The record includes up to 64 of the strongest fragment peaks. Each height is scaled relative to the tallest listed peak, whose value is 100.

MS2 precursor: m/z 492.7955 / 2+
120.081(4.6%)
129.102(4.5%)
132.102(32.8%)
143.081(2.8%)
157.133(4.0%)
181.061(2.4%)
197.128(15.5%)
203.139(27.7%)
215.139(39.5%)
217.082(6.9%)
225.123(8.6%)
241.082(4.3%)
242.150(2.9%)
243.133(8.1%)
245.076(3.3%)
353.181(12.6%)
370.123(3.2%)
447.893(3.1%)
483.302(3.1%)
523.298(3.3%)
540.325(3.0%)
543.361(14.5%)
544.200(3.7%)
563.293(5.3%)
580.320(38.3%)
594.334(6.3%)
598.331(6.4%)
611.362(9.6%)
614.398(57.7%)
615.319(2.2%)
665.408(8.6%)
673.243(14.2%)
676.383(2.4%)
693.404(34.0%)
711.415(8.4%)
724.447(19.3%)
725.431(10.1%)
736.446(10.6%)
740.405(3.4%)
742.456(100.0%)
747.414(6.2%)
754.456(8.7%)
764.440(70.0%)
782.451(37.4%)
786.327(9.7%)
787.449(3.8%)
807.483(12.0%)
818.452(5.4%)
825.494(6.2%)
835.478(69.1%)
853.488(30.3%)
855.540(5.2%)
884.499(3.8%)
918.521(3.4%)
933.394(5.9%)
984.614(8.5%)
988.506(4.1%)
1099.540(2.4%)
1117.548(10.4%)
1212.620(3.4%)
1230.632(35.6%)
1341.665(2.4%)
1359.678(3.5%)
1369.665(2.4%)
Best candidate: ELQARIAAL 0.70 / ELAQRIAAL 0.05
The order of two neighbouring residues is in doubt.
Precursor neutral mass: 983.576 Da
Identified fragments for the leading candidate: {"y1": 132.102, "y2": 203.139, "y5": 543.361, "y6": 614.398, "y7": 742.456, "y8": 855.540, "b2": 243.133, "b5": 598.331, "b6": 711.415, "b7": 782.451, "b8": 853.488, "y7-NH3": 725.431, "b2-H2O": 225.123, "b3-H2O": 353.181, "b5-H2O": 580.320, "b6-H2O": 693.404, "b7-H2O": 764.440, "b8-H2O": 835.478, "a2": 215.139, "a7": 754.456, "a8": 825.494, "int. AA": 143.081, "int. LQ": 242.150}

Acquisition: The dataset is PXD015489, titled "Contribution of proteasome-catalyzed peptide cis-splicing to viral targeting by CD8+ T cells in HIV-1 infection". The sample is from Homo sapiens. Cells lysed, HLA-I complexes immunoprecipitated with W6/32, peptides acid-eluted, RP-HPLC fractionated (odd/even pools without beta2-microglobulin), label-free LC-MS/MS on Orbitrap Fusion Lumos with de novo sequencing. Sample details: strain: C8166; material: T cell line cells; treatment: uninfected; extract: HLA class I-bound peptides (W6/32 immunoprecipitation). Digestion protocol: none (no protease). The experiment used Orbitrap Fusion Lumos as its mass spectrometer.